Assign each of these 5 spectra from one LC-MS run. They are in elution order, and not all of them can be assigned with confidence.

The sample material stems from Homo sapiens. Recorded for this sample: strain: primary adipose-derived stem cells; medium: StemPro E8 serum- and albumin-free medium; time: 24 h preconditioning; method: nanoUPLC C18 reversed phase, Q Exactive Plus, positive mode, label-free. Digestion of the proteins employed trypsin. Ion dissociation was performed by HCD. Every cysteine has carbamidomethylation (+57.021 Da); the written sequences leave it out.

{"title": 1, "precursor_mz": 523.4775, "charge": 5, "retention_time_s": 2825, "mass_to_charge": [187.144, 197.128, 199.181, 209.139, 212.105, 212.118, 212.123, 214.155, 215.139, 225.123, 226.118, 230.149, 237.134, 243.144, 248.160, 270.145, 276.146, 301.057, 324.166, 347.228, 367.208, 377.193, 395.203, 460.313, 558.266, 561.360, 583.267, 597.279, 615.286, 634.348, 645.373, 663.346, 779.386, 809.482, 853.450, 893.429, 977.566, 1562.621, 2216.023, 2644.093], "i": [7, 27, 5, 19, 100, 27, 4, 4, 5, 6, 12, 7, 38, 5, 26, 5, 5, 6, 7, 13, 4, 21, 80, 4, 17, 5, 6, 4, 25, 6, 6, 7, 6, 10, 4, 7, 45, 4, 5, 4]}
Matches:
1. HVSAYGPGLSHGMVNKPATFTIVTK with an M+1 precursor 0.85
2. anything else 0.15
Peaks accounted for:
- 187.144: internal-TI-CO
- 197.128: internal-TI-H2O
- 209.139: a2
- 212.105: internal-GPG
- 215.139: internal-TI
- 230.149: y2-H2O
- 237.134: b2
- 243.144: internal-NK
- 248.160: y2
- 270.145: internal-PAT
- 324.166: b3
- 347.228: y3
- 367.208: a4
- 377.193: b4-H2O
- 395.203: b4
- 460.313: y4
- 558.266: b5
- 561.360: y5
- 597.279: b6-H2O
- 615.286: b6
- 634.348: y18(3+)
- 809.482: y7
- 977.566: y9

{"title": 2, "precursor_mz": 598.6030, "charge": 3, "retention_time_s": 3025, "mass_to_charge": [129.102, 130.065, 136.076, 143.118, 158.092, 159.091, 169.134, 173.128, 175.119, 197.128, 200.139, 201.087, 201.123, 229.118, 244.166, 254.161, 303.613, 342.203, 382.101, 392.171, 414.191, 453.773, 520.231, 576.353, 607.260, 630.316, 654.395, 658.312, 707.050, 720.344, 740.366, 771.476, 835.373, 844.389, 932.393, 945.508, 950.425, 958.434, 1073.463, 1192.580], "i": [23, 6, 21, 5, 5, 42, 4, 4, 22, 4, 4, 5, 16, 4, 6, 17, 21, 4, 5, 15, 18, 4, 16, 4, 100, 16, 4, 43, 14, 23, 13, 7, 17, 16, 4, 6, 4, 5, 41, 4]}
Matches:
1. RPCPFWNDISQCGR with an M+1 precursor 0.90
Peaks accounted for:
- 158.092: y1-NH3
- 159.091: Imm-W
- 173.128: internal-IS-CO
- 175.119: y1
- 201.123: internal-IS
- 229.118: internal-DI
- 254.161: b2
- 392.171: y3
- 414.191: b3
- 520.231: y4
- 607.260: y5
- 630.316: a5
- 658.312: b5
- 720.344: y6
- 835.373: y7
- 844.389: b6
- 932.393: y8-NH3
- 958.434: b7
- 1073.463: b8

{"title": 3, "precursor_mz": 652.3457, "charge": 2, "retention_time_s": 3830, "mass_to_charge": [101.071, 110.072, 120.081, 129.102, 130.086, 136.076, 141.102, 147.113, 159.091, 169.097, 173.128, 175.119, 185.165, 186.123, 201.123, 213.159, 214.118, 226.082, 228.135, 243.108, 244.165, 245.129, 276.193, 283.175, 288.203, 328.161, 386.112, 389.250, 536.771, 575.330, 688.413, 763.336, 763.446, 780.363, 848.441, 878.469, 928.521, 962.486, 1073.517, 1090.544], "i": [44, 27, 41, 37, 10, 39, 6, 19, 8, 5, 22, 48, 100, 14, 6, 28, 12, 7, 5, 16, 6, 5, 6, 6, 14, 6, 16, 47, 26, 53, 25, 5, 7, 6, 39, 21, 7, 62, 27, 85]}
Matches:
1. LVQNCLWTLR with an M+1 precursor 0.90
Peaks accounted for:
- 101.071: Imm-Q
- 159.091: Imm-W
- 175.119: y1
- 185.165: a2
- 213.159: b2
- 228.135: internal-VQ
- 243.108: internal-QN
- 288.203: y2
- 389.250: y3
- 536.771: y8-H2O(2+)
- 575.330: y4
- 688.413: y5
- 848.441: y6
- 962.486: y7
- 1073.517: y8-NH3
- 1090.544: y8

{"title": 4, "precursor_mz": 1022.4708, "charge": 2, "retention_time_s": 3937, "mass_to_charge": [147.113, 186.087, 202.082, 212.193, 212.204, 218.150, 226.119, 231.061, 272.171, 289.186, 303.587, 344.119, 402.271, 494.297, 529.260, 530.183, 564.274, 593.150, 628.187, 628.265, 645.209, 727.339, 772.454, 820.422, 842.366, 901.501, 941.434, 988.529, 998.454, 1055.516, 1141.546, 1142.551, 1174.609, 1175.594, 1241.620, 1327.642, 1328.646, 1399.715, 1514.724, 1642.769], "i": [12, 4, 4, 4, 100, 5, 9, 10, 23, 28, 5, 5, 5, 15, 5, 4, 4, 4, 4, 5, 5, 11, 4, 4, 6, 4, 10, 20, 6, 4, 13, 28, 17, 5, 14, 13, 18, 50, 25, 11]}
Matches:
1. VSNTQ[Deamidated]DASVSIVDYYEPR 0.70
2. VSN[Deamidated]TQDASVSIVDYYEPR 0.15
3. anything else 0.15
Peaks accounted for (top candidate):
- 272.171: y2
- 564.274: y4
- 628.265: b6-H2O
- 727.339: y5
- 842.366: y6
- 941.434: y7
- 1141.546: y9
- 1327.642: y11
- 1328.646: y11 isotope
- 1642.769: y14
Apparently also in the isolation window: DDANNDPQWSEEQLIAAK (2+, m/z 1022.47): y1 147.113, y2 218.150, b2 231.061, y3 289.186, y4 402.271, b5 530.183, b6 645.209, y7 772.454, y8 901.501, y9 988.529, y10 1174.609, y12 1399.715

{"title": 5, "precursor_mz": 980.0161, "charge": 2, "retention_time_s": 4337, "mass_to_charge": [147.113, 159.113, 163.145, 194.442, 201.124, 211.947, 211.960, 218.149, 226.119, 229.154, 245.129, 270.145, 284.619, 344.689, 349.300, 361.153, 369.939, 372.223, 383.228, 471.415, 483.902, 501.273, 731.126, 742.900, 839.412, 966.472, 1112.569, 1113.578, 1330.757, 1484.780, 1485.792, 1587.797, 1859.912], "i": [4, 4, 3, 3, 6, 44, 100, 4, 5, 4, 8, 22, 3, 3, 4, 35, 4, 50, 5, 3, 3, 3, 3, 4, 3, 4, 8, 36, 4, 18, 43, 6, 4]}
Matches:
1. SLCIPFKPLCELQPGAK with an M+1 precursor 0.80
2. SLCIPFKPLCELQ[Deamidated]PGAK 0.10
Peaks accounted for (top candidate):
- 147.113: y1
- 201.124: b2
- 218.149: y2
- 226.119: internal-PGA
- 361.153: b3
- 372.223: y4
- 742.900: y13(2+)
- 1112.569: y10
- 1113.578: y10 isotope
- 1484.780: y13
- 1485.792: y13 isotope